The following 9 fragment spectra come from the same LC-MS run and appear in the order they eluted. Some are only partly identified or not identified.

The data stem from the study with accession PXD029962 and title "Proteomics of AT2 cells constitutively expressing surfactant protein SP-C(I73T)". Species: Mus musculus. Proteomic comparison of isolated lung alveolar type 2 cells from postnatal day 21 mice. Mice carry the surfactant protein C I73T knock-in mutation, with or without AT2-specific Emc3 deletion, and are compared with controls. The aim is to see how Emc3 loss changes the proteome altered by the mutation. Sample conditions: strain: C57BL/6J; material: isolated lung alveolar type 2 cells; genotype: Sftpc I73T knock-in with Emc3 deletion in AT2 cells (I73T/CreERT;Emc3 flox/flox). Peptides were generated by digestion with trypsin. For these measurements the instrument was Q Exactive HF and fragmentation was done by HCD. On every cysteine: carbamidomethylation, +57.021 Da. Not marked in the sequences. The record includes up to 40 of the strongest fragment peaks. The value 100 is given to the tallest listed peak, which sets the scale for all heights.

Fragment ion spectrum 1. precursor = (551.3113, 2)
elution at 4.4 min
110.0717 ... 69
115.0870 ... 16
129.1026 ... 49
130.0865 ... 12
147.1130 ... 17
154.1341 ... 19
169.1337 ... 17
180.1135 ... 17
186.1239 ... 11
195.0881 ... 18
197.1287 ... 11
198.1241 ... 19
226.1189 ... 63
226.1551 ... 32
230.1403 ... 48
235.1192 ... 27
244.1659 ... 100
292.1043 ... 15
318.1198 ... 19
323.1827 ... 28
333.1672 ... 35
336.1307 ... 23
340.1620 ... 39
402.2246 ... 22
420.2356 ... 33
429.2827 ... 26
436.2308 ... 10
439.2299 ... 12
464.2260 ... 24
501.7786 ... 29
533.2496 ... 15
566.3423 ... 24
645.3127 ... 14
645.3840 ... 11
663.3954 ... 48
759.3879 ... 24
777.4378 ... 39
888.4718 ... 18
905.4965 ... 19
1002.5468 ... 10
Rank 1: VPQNPHGKPK [99%]
Precursor mass error: -0.9 ppm
Matched intensity: 71%
Backbone bonds with an ion: 8 of 9
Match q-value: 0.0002
Order not shown by the fragments: G7-K8
Peak annotations:
110.0717: imm H
129.1026: y1-H2O
130.0865: y1-NH3
147.1130: y1
169.1337: a2
186.1239: internal-GK
195.0881: internal-HG
197.1287: b2
198.1241: internal-PQ-CO
226.1189: internal-PQ
226.1551: y2-H2O
235.1192: internal-PH
244.1659: y2
323.1827: internal-HGK
340.1620: internal-PQN
420.2356: internal-PHGK
429.2827: y4
439.2299: b4
501.7786: y9++
566.3423: y5
663.3954: y6
777.4378: y7
888.4718: y8-NH3
905.4965: y8
1002.5468: y9

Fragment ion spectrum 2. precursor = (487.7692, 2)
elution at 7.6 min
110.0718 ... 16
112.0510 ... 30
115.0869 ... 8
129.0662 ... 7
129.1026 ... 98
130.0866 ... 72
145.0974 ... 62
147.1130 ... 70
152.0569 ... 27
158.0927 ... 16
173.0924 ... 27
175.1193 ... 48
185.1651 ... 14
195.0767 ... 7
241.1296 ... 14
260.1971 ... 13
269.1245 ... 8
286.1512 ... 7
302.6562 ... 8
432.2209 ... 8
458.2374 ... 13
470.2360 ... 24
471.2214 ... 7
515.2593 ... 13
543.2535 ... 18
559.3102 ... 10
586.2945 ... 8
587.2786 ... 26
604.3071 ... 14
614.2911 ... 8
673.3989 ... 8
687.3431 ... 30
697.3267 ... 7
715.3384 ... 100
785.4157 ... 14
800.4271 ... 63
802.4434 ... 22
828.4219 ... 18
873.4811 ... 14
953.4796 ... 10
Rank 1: TAEREQIK [99%]
Precursor mass error: +4.7 ppm
Matched intensity: 69%
Backbone bonds with an ion: 7 of 7
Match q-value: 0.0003
Order not shown by the fragments: none
Peak annotations:
129.1026: y1-H2O
130.0866: y1-NH3
145.0974: a2
147.1130: y1
173.0924: b2
260.1971: y2
286.1512: internal-ER
458.2374: b4
543.2535: internal-EREQ
587.2786: b5
673.3989: y5
687.3431: a6
697.3267: b6-H2O
715.3384: b6
785.4157: y6-NH3
800.4271: a7
802.4434: y6
828.4219: b7
873.4811: y7

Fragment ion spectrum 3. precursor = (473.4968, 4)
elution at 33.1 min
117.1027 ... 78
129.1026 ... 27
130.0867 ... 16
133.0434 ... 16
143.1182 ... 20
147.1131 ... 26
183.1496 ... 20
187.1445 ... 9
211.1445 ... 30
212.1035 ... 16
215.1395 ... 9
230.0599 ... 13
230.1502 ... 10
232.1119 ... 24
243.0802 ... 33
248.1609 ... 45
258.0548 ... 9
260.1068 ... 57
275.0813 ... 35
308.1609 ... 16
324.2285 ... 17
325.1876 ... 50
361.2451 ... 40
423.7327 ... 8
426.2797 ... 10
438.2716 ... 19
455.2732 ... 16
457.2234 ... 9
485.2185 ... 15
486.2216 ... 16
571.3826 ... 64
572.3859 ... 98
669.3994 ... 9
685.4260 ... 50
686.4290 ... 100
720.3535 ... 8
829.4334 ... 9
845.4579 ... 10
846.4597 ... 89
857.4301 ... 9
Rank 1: RVAQPSCPPESHSLGLR [45%]
Peak annotations:
133.0434: imm C(cam)
455.2732: b4
Likely interfering peptide: VCNPIITK, charge 2, m/z 472.77; its peaks: y1 147.1131, y2 248.1609, b2 260.1068, y3 361.2451, y5 571.3826, y6 685.4260, y7 845.4579

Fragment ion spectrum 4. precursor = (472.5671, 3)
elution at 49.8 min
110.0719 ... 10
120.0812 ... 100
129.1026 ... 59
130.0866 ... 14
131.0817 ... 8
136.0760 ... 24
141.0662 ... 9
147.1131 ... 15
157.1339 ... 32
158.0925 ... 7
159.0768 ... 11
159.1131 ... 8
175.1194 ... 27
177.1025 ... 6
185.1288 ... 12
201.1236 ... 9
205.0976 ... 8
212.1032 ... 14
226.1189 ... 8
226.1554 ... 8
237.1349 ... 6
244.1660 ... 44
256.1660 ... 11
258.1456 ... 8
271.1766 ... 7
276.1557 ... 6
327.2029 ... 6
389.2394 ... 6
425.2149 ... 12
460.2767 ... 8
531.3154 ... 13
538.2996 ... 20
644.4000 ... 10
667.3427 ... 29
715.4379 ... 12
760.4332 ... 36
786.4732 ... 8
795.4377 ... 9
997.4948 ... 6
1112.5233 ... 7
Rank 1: FGVDSDKELSYR [99%]
Precursor mass error: +4.7 ppm
Matched intensity: 39%
Backbone bonds with an ion: 8 of 11
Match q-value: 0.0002
Order not shown by the fragments: F1-G2, S5-D6, S10-Y11
Peak annotations:
120.0812: imm F
136.0760: imm Y
158.0925: y1-NH3
175.1194: y1
177.1025: a2
205.0976: b2
425.2149: y3
538.2996: y4
667.3427: y5
795.4377: y6
997.4948: y8
1112.5233: y9

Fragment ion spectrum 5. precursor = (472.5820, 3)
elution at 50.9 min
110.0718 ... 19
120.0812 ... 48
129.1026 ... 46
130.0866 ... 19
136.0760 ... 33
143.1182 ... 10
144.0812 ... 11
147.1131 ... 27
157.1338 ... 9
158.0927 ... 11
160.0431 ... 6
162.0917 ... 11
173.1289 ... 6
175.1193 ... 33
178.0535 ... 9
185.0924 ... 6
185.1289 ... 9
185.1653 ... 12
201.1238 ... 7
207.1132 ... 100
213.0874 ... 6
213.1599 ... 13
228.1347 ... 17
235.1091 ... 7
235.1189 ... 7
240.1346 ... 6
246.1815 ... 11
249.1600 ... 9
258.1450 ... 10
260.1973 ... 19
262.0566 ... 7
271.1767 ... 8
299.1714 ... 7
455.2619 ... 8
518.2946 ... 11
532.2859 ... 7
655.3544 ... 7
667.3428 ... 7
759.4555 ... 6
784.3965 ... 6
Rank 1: SFQGLVEHTAAQK [90%]
Precursor mass error: +2.6 ppm
Matched intensity: 54%
Backbone bonds with an ion: 5 of 12
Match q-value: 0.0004
Order not shown by the fragments: S1-F2, Q3-V6, T9-Q12
Peak annotations:
110.0718: imm H
120.0812: imm F
129.1026: y1-H2O
130.0866: y1-NH3
147.1131: y1
185.1653: internal-LV-CO
207.1132: a2
213.1599: internal-LV
235.1091: b2
258.1450: y2-NH3
299.1714: internal-QGL
518.2946: y5
655.3544: y6
784.3965: y7

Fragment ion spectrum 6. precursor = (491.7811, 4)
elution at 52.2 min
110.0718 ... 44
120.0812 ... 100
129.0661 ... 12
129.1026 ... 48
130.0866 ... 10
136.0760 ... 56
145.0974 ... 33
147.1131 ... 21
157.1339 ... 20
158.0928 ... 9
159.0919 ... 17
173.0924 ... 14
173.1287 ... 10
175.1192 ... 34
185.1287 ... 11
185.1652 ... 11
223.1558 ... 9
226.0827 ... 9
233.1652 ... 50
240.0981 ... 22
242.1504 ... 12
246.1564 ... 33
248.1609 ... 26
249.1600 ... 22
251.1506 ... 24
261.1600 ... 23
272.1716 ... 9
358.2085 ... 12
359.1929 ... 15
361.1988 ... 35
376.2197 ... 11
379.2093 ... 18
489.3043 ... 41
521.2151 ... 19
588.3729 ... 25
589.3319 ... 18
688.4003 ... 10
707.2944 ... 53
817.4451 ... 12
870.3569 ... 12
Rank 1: TAALVLHGQKQEVTALER [90%]
Precursor mass error: +5.2 ppm
Matched intensity: 18%
Backbone bonds with an ion: 5 of 17
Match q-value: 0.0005
Order not shown by the fragments: T1-A2, A3-Q11, T14-E17
Peak annotations:
110.0718: imm H
145.0974: a2
158.0928: y1-NH3
173.0924: b2
175.1192: y1
589.3319: y5
688.4003: y6
817.4451: y7

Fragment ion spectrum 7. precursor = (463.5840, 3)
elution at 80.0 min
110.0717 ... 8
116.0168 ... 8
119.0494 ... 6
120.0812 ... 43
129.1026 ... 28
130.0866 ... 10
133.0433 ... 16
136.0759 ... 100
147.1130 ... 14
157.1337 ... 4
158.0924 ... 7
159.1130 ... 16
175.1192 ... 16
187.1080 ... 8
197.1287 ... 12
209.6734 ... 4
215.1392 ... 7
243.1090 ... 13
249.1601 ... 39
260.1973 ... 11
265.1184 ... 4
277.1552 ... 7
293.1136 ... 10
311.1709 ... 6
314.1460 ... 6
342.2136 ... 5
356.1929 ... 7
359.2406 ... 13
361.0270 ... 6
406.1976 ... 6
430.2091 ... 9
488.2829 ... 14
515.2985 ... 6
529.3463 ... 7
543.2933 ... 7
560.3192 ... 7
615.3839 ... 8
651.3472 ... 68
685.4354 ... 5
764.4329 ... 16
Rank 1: KWDICAGNAILK [90%]
Precursor mass error: +1.4 ppm
Matched intensity: 20%
Backbone bonds with an ion: 6 of 11
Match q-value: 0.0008
Order not shown by the fragments: K1-W2, C5-A6, G7-I10
Peak annotations:
129.1026: y1-H2O
130.0866: y1-NH3
133.0433: imm C(cam)
147.1130: y1
158.0924: b2++
260.1973: y2
430.2091: b3
515.2985: a4
543.2933: b4
615.3839: y6
Likely interfering peptide: YLYEIAR, charge 2, m/z 464.25; its peaks: y1 175.1192, b2 277.1552, y3 359.2406, y4 488.2829, y5 651.3472, y6 764.4329

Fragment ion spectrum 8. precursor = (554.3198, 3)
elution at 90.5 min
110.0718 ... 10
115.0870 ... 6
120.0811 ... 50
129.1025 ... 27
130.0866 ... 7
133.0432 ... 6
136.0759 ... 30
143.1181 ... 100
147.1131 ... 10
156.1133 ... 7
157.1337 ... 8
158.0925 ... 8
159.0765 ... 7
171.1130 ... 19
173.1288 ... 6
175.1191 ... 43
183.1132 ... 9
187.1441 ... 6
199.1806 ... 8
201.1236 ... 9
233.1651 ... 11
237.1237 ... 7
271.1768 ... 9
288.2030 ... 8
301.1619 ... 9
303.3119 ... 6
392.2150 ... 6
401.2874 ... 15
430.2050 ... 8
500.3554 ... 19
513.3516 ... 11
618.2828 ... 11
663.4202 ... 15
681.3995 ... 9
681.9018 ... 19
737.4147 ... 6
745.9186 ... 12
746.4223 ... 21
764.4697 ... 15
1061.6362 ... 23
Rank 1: GLEGSRPTVTYVLLR [99%]
Precursor mass error: +4.1 ppm
Matched intensity: 63%
Backbone bonds with an ion: 9 of 14
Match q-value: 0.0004
Order not shown by the fragments: G1-L2, G4-R6, P7-V9
Peak annotations:
136.0759: imm Y
143.1181: a2
158.0925: y1-NH3
171.1130: b2
173.1288: internal-TV-CO
175.1191: y1
183.1132: internal-TV-H2O
201.1236: internal-TV
271.1768: y2-NH3
288.2030: y2
301.1619: internal-GSR
401.2874: y3
430.2050: internal-EGSR
500.3554: y4
663.4202: y5
681.3995: y12++
745.9186: y13++
746.4223: y13++ isotope
764.4697: y6
1061.6362: y9

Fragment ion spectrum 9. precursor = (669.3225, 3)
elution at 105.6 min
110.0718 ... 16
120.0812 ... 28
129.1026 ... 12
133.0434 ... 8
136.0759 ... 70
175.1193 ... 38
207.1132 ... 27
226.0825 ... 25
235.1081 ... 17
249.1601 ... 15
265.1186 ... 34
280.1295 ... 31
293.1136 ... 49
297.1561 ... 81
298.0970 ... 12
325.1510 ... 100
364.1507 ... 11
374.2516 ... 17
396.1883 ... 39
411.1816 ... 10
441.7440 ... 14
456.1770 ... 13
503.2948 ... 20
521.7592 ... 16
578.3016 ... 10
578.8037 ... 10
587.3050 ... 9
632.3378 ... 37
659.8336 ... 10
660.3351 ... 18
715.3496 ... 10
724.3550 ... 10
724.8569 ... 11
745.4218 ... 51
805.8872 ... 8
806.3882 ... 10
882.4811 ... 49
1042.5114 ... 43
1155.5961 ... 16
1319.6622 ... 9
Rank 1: [Gln->pyro-Glu]-QNVAYEYLCHLEEAKR [99%]
Precursor mass error: +4.6 ppm
Matched intensity: 88%
Backbone bonds with an ion: 13 of 15
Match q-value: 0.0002
Order not shown by the fragments: Q1-N2, A14-K15
Peak annotations:
110.0718: imm H
133.0434: imm C(cam)
136.0759: imm Y
175.1193: y1
207.1132: internal-AY-CO
226.0825: b2
235.1081: internal-AY
265.1186: internal-YE-CO
293.1136: internal-YE
297.1561: a3
298.0970: internal-CH
325.1510: b3
364.1507: internal-AYE
374.2516: y3
396.1883: b4
411.1816: internal-LCH
441.7440: y7++
456.1770: internal-YEY
503.2948: y4
521.7592: y8++
578.3016: y9++
578.8037: y9++ isotope
632.3378: y5
659.8336: y10++
715.3496: y11-H2O++
724.3550: y11++
724.8569: y11++ isotope
745.4218: y6
805.8872: y12++
806.3882: y12++ isotope
882.4811: y7
1042.5114: y8
1155.5961: y9